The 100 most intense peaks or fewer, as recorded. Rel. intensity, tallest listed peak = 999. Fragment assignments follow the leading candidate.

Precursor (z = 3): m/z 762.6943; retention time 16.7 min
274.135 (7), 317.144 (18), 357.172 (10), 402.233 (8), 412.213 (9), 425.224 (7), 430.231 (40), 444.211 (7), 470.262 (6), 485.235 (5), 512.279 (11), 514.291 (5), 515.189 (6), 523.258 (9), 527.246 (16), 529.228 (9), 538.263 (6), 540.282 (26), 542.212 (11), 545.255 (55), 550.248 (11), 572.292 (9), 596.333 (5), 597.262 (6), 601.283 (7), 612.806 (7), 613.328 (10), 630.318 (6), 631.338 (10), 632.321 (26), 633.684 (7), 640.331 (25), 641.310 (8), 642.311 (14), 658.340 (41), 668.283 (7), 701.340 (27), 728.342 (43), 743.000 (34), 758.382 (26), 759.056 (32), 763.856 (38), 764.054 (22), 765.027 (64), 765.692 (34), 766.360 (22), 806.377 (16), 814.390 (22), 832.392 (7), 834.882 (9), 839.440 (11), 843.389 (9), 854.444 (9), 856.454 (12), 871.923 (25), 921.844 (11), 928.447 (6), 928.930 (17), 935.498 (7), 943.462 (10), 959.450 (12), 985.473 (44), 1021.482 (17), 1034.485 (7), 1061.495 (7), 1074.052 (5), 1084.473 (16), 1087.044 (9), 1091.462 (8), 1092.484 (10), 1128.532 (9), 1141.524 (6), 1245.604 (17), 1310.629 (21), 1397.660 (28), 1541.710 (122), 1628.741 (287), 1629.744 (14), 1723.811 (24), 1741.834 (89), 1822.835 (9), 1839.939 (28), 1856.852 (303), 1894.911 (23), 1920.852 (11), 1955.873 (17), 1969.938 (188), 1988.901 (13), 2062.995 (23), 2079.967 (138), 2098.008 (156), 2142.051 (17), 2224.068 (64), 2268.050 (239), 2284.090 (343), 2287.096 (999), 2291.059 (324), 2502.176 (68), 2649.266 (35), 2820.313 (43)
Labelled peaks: b3 = 317.144, a4 = 402.233, b4-H2O = 412.213, b4 = 430.231, int. SQID = 444.211, int. QIDI = 470.262, y4-NH3 = 523.258, b5-H2O = 527.246, y4 = 540.282, b5 = 545.255, b6-H2O = 640.331, b6-NH3 = 641.310, b6 = 658.340, b7-NH3 = 728.342, b8-H2O = 814.390, b8 = 832.392, y17²⁺ = 928.930, y18²⁺ = 985.473, y11 = 1310.629, y12 = 1397.660, y14 = 1541.710, y15 = 1628.741, y15+i = 1629.744, y16-H2O = 1723.811, y16 = 1741.834, y17 = 1856.852, y18 = 1969.938, y19-H2O = 2079.967, y19 = 2098.008
Match: TSQIDISSGSGLNDGQWHEVR
ID confidence: good, 90%
Also possible: -
Modifications: none | Molecular formula: C95H148N30O36 | Calculated mass: 2285.0673 Da | Cleavages seen: 10 of 20 | Observed mass: 2285.061 Da | Residues whose order the peaks leave open: T1-S2, G11-W17, H18-R21

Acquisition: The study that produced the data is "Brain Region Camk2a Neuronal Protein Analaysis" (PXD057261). Organism(s): Mus musculus. Sample conditions: extract: BONCAT-labelled protein enrichment (DBCO beads). Protease: trypsin. What were the spectra measured on? timsTOF Pro.